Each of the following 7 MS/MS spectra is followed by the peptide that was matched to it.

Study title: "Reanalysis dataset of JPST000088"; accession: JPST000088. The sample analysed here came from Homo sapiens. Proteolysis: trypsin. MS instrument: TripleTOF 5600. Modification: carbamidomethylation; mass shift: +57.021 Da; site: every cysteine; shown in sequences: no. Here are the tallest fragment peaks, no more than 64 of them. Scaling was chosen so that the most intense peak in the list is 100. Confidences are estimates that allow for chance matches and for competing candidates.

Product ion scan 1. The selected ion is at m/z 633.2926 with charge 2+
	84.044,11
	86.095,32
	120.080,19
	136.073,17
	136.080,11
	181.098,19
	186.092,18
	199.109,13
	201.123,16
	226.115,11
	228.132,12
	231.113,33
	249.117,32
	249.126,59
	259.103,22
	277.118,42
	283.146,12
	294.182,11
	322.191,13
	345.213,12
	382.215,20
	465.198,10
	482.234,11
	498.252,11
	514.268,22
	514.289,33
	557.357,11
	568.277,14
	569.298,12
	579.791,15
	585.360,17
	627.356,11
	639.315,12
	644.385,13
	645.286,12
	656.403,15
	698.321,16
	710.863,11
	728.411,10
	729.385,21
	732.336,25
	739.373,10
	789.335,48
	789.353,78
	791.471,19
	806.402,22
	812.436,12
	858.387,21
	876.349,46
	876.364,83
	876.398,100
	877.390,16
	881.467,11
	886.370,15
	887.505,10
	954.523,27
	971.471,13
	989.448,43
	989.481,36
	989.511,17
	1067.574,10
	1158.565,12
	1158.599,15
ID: EFLSGSYCFR 0.99
Modified residues: only the fixed ones
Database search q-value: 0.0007
Observed mass: 1264.571 Da
Peaks accounted for:
	84.044,11 [imm E-H2O]
	86.095,32 [imm L/I]
	120.080,19 [imm F]
	136.073,17 [imm Y]
	136.080,11 [?]
	181.098,19 [?]
	186.092,18 [?]
	199.109,13 [?]
	201.123,16 [?]
	226.115,11 [?]
	228.132,12 [?]
	231.113,33 [?]
	249.117,32 [?]
	249.126,59 [a2]
	259.103,22 [b2-H2O]
	277.118,42 [b2]
	283.146,12 [?]
	294.182,11 [?]
	322.191,13 [y2]
	345.213,12 [?]
	382.215,20 [?]
	465.198,10 [y3-NH3]
	482.234,11 [?]
	498.252,11 [?]
	514.268,22 [?]
	514.289,33 [?]
	557.357,11 [?]
	568.277,14 [?]
	569.298,12 [?]
	579.791,15 [?]
	585.360,17 [?]
	627.356,11 [?]
	639.315,12 [?]
	644.385,13 [?]
	645.286,12 [y4]
	656.403,15 [?]
	698.321,16 [?]
	710.863,11 [?]
	728.411,10 [?]
	729.385,21 [?]
	732.336,25 [?]
	739.373,10 [?]
	789.335,48 [y6]
	789.353,78 [?]
	791.471,19 [?]
	806.402,22 [?]
	812.436,12 [?]
	858.387,21 [?]
	876.349,46 [?]
	876.364,83 [y7]
	876.398,100 [?]
	877.390,16 [?]
	881.467,11 [?]
	886.370,15 [?]
	887.505,10 [?]
	954.523,27 [?]
	971.471,13 [?]
	989.448,43 [y8]
	989.481,36 [?]
	989.511,17 [?]
	1067.574,10 [?]
	1158.565,12 [?]
	1158.599,15 [?]

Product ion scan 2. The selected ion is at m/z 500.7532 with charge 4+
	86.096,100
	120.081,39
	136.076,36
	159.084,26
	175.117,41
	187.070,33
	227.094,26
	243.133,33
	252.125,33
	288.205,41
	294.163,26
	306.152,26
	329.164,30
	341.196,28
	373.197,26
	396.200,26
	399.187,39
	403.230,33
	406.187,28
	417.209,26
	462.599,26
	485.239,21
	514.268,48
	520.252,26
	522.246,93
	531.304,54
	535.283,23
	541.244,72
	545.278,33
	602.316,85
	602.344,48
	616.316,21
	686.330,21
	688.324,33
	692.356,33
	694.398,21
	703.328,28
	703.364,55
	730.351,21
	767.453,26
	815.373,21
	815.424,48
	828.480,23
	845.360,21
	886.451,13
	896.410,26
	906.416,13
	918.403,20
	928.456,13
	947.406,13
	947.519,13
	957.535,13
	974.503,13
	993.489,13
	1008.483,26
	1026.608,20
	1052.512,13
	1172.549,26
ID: GGHFAAFEEPELLAQDIR 0.90
Modified residues: none
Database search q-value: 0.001
Observed mass: 1998.984 Da
Peaks accounted for:
	86.096,100 [imm L/I]
	120.081,39 [imm F]
	136.076,36 [?]
	159.084,26 [?]
	175.117,41 [y1]
	187.070,33 [?]
	227.094,26 [?]
	243.133,33 [?]
	252.125,33 [?]
	288.205,41 [y2]
	294.163,26 [?]
	306.152,26 [?]
	329.164,30 [?]
	341.196,28 [?]
	373.197,26 [?]
	396.200,26 [?]
	399.187,39 [?]
	403.230,33 [y3]
	406.187,28 [?]
	417.209,26 [?]
	462.599,26 [?]
	485.239,21 [?]
	514.268,48 [y4-NH3]
	520.252,26 [?]
	522.246,93 [?]
	531.304,54 [?]
	535.283,23 [?]
	541.244,72 [b6]
	545.278,33 [?]
	602.316,85 [y5]
	602.344,48 [?]
	616.316,21 [?]
	686.330,21 [?]
	688.324,33 [b7]
	692.356,33 [?]
	694.398,21 [?]
	703.328,28 [?]
	703.364,55 [?]
	730.351,21 [?]
	767.453,26 [?]
	815.373,21 [?]
	815.424,48 [?]
	828.480,23 [y7]
	845.360,21 [?]
	886.451,13 [?]
	896.410,26 [?]
	906.416,13 [?]
	918.403,20 [?]
	928.456,13 [?]
	947.406,13 [?]
	947.519,13 [?]
	957.535,13 [y8]
	974.503,13 [?]
	993.489,13 [?]
	1008.483,26 [?]
	1026.608,20 [?]
	1052.512,13 [?]
	1172.549,26 [?]

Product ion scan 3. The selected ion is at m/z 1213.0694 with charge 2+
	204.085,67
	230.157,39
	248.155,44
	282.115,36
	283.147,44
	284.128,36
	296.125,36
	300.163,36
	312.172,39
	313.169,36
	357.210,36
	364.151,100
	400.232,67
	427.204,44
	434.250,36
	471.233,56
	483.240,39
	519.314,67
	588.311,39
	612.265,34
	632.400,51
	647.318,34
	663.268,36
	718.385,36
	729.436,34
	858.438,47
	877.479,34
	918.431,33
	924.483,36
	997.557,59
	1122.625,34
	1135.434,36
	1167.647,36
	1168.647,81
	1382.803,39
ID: TDFYDQCNDVGLMAYLGTITK 0.90
Modified residues: only the fixed ones
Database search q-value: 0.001
Observed mass: 2424.124 Da
Peaks accounted for:
	204.085,67 [?]
	230.157,39 [?]
	248.155,44 [?]
	282.115,36 [?]
	283.147,44 [?]
	284.128,36 [?]
	296.125,36 [?]
	300.163,36 [?]
	312.172,39 [?]
	313.169,36 [?]
	357.210,36 [?]
	364.151,100 [b3]
	400.232,67 [?]
	427.204,44 [?]
	434.250,36 [?]
	471.233,56 [?]
	483.240,39 [?]
	519.314,67 [y5]
	588.311,39 [?]
	612.265,34 [?]
	632.400,51 [y6]
	647.318,34 [?]
	663.268,36 [?]
	718.385,36 [?]
	729.436,34 [?]
	858.438,47 [?]
	877.479,34 [?]
	918.431,33 [?]
	924.483,36 [?]
	997.557,59 [?]
	1122.625,34 [?]
	1135.434,36 [?]
	1167.647,36 [y11]
	1168.647,81 [?]
	1382.803,39 [?]

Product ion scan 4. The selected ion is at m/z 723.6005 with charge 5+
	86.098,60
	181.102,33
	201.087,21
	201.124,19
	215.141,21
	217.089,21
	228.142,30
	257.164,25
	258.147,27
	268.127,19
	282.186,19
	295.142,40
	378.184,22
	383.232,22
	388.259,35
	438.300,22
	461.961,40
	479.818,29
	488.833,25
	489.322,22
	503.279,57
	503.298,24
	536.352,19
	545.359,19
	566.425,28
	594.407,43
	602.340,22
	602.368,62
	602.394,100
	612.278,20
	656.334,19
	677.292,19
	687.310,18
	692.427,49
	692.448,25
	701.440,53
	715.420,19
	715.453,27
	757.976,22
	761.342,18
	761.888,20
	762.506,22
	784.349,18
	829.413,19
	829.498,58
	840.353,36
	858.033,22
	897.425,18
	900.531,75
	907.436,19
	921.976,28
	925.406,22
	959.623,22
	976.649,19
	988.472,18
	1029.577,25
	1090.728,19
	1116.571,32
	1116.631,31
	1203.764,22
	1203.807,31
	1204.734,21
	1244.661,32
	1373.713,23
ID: RKPVLPALTINPTIAEGPSPTSEGASEANLVDLQK 0.99
Modified residues: none
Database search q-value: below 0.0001
Observed mass: 3612.966 Da
Peaks accounted for:
	86.098,60 [imm L/I]
	181.102,33 [?]
	201.087,21 [internal-AE]
	201.124,19 [?]
	215.141,21 [internal-LT]
	217.089,21 [?]
	228.142,30 [?]
	257.164,25 [y2-H2O]
	258.147,27 [y2-NH3]
	268.127,19 [?]
	282.186,19 [internal-LPA]
	295.142,40 [?]
	378.184,22 [?]
	383.232,22 [internal-PALT]
	388.259,35 [y3]
	438.300,22 [b8(2+)]
	461.961,40 [?]
	479.818,29 [b9-H2O(2+)]
	488.833,25 [b9(2+)]
	489.322,22 [?]
	503.279,57 [y4]
	503.298,24 [?]
	536.352,19 [b10-H2O(2+)]
	545.359,19 [b10(2+)]
	566.425,28 [?]
	594.407,43 [b5]
	602.340,22 [y5]
	602.368,62 [?]
	602.394,100 [b11(2+)]
	612.278,20 [?]
	656.334,19 [?]
	677.292,19 [?]
	687.310,18 [?]
	692.427,49 [b13-H2O(2+)]
	692.448,25 [?]
	701.440,53 [b13(2+)]
	715.420,19 [?]
	715.453,27 [y6]
	757.976,22 [b14(2+)]
	761.342,18 [?]
	761.888,20 [?]
	762.506,22 [b7]
	784.349,18 [?]
	829.413,19 [?]
	829.498,58 [y7]
	840.353,36 [?]
	858.033,22 [b16(2+)]
	897.425,18 [?]
	900.531,75 [y8]
	907.436,19 [?]
	921.976,28 [y18(2+)]
	925.406,22 [?]
	959.623,22 [b9-NH3]
	976.649,19 [b9]
	988.472,18 [?]
	1029.577,25 [y9]
	1090.728,19 [?]
	1116.571,32 [y10]
	1116.631,31 [?]
	1203.764,22 [b11]
	1203.807,31 [?]
	1204.734,21 [?]
	1244.661,32 [y12]
	1373.713,23 [y13]

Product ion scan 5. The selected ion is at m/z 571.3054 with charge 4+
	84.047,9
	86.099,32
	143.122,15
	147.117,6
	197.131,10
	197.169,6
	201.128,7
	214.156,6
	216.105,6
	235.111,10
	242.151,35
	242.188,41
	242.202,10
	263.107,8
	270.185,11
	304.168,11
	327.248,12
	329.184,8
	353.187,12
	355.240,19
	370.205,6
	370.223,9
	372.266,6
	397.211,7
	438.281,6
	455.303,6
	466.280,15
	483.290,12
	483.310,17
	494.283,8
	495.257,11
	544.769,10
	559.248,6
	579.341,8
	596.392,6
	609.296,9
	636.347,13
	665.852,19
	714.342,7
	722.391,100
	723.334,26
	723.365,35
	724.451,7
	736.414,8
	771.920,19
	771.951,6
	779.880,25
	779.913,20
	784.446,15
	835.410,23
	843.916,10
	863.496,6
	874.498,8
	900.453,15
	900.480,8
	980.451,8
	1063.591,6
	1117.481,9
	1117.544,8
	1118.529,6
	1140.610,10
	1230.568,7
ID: IGALQLQLSQLHEQCSSLEK 0.90
Modified residues: only the fixed ones
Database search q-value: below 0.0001
Observed mass: 2281.192 Da
Peaks accounted for:
	84.047,9 [?]
	86.099,32 [imm L/I]
	143.122,15 [?]
	147.117,6 [?]
	197.131,10 [?]
	197.169,6 [?]
	201.128,7 [?]
	214.156,6 [a3]
	216.105,6 [?]
	235.111,10 [?]
	242.151,35 [b3]
	242.188,41 [?]
	242.202,10 [?]
	263.107,8 [?]
	270.185,11 [?]
	304.168,11 [?]
	327.248,12 [?]
	329.184,8 [internal-QLS]
	353.187,12 [?]
	355.240,19 [b4]
	370.205,6 [?]
	370.223,9 [?]
	372.266,6 [?]
	397.211,7 [?]
	438.281,6 [?]
	455.303,6 [?]
	466.280,15 [?]
	483.290,12 [b5]
	483.310,17 [?]
	494.283,8 [?]
	495.257,11 [?]
	544.769,10 [?]
	559.248,6 [y9(2+)]
	579.341,8 [b6-NH3]
	596.392,6 [?]
	609.296,9 [?]
	636.347,13 [?]
	665.852,19 [?]
	714.342,7 [y12-H2O(2+)]
	722.391,100 [?]
	723.334,26 [y6]
	723.365,35 [?]
	724.451,7 [?]
	736.414,8 [?]
	771.920,19 [b14-NH3(2+)]
	771.951,6 [?]
	779.880,25 [y13(2+)]
	779.913,20 [?]
	784.446,15 [?]
	835.410,23 [y14-NH3(2+)]
	843.916,10 [y14(2+)]
	863.496,6 [?]
	874.498,8 [?]
	900.453,15 [y15(2+)]
	900.480,8 [?]
	980.451,8 [y8]
	1063.591,6 [?]
	1117.481,9 [y9]
	1117.544,8 [?]
	1118.529,6 [?]
	1140.610,10 [?]
	1230.568,7 [y10]

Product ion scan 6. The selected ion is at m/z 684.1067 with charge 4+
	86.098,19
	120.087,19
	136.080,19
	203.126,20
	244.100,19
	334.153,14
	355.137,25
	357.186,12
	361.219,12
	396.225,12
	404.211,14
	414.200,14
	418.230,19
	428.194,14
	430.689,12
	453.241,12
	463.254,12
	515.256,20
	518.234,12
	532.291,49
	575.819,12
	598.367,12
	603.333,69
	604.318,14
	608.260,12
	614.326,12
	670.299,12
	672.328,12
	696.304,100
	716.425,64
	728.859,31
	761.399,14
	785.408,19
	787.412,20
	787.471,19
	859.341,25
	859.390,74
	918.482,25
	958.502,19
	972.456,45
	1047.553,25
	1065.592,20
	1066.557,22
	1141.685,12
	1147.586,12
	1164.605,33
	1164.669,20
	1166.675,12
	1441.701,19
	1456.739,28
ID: HGGTVDEYLQDQLIVFMALANGVSR 0.90
Modified residues: none
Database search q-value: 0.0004
Observed mass: 2732.398 Da
Peaks accounted for:
	86.098,19 [imm L/I]
	120.087,19 [?]
	136.080,19 [?]
	203.126,20 [?]
	244.100,19 [?]
	334.153,14 [?]
	355.137,25 [?]
	357.186,12 [?]
	361.219,12 [y3]
	396.225,12 [?]
	404.211,14 [?]
	414.200,14 [?]
	418.230,19 [?]
	428.194,14 [?]
	430.689,12 [?]
	453.241,12 [?]
	463.254,12 [?]
	515.256,20 [y5-NH3]
	518.234,12 [?]
	532.291,49 [y5]
	575.819,12 [?]
	598.367,12 [?]
	603.333,69 [?]
	604.318,14 [?]
	608.260,12 [b11(2+)]
	614.326,12 [?]
	670.299,12 [?]
	672.328,12 [?]
	696.304,100 [b7]
	716.425,64 [?]
	728.859,31 [?]
	761.399,14 [?]
	785.408,19 [?]
	787.412,20 [?]
	787.471,19 [?]
	859.341,25 [b8]
	859.390,74 [?]
	918.482,25 [y9]
	958.502,19 [?]
	972.456,45 [b9]
	1047.553,25 [y10-H2O]
	1065.592,20 [?]
	1066.557,22 [?]
	1141.685,12 [?]
	1147.586,12 [y11-NH3]
	1164.605,33 [y11]
	1164.669,20 [?]
	1166.675,12 [?]
	1441.701,19 [?]
	1456.739,28 [?]

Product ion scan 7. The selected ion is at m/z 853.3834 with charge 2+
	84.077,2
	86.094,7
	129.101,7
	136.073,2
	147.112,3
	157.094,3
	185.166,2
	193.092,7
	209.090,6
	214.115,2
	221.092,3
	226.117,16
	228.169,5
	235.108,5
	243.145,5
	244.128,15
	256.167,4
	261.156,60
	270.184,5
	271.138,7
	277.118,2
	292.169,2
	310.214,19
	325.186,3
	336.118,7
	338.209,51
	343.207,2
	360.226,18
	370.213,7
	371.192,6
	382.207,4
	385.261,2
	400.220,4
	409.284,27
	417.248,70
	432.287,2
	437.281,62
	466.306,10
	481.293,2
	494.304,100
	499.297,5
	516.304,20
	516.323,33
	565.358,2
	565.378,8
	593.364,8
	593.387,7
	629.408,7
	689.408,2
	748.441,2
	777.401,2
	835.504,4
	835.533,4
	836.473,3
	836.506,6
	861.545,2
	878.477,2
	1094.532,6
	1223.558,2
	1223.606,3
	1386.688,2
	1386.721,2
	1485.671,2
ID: GYDFESETDTETIAK 0.90
Modified residues: none
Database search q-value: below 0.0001
Observed mass: 1704.752 Da
Peaks accounted for:
	84.077,2 [?]
	86.094,7 [imm L/I]
	129.101,7 [y1-H2O]
	136.073,2 [imm Y]
	147.112,3 [y1]
	157.094,3 [?]
	185.166,2 [?]
	193.092,7 [?]
	209.090,6 [?]
	214.115,2 [?]
	221.092,3 [b2]
	226.117,16 [?]
	228.169,5 [?]
	235.108,5 [?]
	243.145,5 [?]
	244.128,15 [?]
	256.167,4 [?]
	261.156,60 [?]
	270.184,5 [?]
	271.138,7 [?]
	277.118,2 [?]
	292.169,2 [?]
	310.214,19 [?]
	325.186,3 [?]
	336.118,7 [b3]
	338.209,51 [?]
	343.207,2 [?]
	360.226,18 [?]
	370.213,7 [?]
	371.192,6 [?]
	382.207,4 [?]
	385.261,2 [?]
	400.220,4 [?]
	409.284,27 [?]
	417.248,70 [?]
	432.287,2 [y4]
	437.281,62 [?]
	466.306,10 [?]
	481.293,2 [?]
	494.304,100 [?]
	499.297,5 [?]
	516.304,20 [?]
	516.323,33 [?]
	565.358,2 [?]
	565.378,8 [?]
	593.364,8 [?]
	593.387,7 [?]
	629.408,7 [?]
	689.408,2 [?]
	748.441,2 [?]
	777.401,2 [y7]
	835.504,4 [?]
	835.533,4 [?]
	836.473,3 [?]
	836.506,6 [?]
	861.545,2 [?]
	878.477,2 [?]
	1094.532,6 [y10]
	1223.558,2 [y11]
	1223.606,3 [?]
	1386.688,2 [?]
	1386.721,2 [?]
	1485.671,2 [y13]